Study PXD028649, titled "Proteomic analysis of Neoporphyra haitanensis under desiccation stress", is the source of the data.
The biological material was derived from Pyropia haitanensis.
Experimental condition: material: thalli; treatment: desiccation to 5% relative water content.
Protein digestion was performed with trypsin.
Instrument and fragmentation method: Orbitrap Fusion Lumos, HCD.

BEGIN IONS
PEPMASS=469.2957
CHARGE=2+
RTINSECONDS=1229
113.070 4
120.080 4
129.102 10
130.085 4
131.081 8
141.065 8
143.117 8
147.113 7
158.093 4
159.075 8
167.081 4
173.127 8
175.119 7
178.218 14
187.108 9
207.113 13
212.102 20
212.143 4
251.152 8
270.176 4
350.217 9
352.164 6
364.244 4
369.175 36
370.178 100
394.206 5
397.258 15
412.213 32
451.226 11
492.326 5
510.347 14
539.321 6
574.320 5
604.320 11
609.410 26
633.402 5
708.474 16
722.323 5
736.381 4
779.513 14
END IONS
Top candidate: GTAVVLHLK, very high
Modified residues: none
Molecular formula: C43H76N12O11
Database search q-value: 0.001
Observed mass: 936.577 Da
Assignments: {"y(1) +K": 147.113, "y(3) +HL": 397.258, "y(4) +L": 510.347, "y(5) +V": 609.410, "y(6) +V": 708.474, "y(7) +A": 779.513, "b(2) +GT": 159.075, "y(1)-H2O": 129.102, "y(1)-NH3": 130.085, "y(4)-H2O": 492.326, "b(2)-H2O": 141.065, "b(3)-H2O": 212.102, "a(2)": 131.081, "int(VLH)": 350.217}